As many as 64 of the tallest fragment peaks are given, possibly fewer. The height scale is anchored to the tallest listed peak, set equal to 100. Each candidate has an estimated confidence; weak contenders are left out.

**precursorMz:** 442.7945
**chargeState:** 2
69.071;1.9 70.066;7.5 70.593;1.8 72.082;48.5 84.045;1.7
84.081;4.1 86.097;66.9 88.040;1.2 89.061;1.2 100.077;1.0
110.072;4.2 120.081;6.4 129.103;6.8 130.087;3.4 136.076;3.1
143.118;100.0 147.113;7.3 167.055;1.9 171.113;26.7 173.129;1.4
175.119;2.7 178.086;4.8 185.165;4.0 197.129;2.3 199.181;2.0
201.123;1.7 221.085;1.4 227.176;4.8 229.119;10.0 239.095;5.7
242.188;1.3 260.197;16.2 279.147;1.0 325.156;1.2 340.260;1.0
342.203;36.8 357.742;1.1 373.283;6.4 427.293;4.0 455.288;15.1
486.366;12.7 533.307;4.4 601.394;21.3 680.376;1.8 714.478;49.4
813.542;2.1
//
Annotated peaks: y1 +K (147.113); y2 +L (260.197); y3 +L (373.283); y4 +L (486.366); y5 +D (601.394); y6 +I (714.478); y6 2+ (357.742); y7 +V (813.542); b2 +AV (171.113); y1-H2O (129.103); y1-NH3 (130.087); y2-H2O (242.188); a2 (143.118); internal LL-CO (199.181); internal ID-CO (201.123); internal LL (227.176); internal ID (229.119); internal LLL (340.260); internal IDL (342.203); internal IDLL (455.288); immonium V (72.082); immonium K-NH3 (84.081); immonium L/I (86.097); immonium D (88.040)
Putative peptide: AVIDLLLK
Estimated probability: 0.99
Modified residues: none; Elemental formula: C42H77N9O11; Mass error: +0.2 ppm; Bonds covered: 7 of 7; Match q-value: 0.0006; Neutral mass: 883.574 Da; Stretches of unproven order: none

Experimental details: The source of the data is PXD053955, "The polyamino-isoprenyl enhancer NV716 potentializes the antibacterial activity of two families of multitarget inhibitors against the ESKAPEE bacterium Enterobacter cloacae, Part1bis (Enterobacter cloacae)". The analysed material came from Enterobacter cloacae. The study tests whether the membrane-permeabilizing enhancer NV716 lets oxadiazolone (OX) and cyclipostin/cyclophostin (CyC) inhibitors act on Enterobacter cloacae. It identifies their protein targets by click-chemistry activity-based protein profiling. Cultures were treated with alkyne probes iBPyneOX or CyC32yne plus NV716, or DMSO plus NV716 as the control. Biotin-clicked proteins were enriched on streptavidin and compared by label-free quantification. Experimental condition: strain: ATCC 23355; material: cell lysate; extract: streptavidin enrichment of click-labelled proteins. Enzymatic digestion was performed using trypsin. MS used: Q Exactive Plus. Fragments with a clear isotope pattern were recalculated as singly charged ions.